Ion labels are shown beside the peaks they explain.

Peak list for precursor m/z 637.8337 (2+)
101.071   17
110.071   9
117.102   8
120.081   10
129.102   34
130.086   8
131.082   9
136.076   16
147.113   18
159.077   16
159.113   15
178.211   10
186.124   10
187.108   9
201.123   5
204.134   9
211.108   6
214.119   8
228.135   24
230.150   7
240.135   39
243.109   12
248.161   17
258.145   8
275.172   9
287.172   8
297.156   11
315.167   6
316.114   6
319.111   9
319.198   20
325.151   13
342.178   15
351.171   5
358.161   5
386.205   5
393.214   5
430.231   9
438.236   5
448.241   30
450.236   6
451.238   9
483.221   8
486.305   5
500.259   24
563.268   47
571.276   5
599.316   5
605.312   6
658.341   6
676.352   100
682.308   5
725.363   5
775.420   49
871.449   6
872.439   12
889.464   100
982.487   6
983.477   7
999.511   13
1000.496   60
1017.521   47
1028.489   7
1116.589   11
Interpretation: unassigned
Measured neutral mass: 1273.653 Da

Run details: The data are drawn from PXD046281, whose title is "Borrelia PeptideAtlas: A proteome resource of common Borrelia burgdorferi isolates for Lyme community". The sample was sourced from Borreliella burgdorferi. Sample details: run type: fraction series; strain: B31-5A4; extract: total proteome, high pH reversed-phase fractionation; fraction: fraction 14.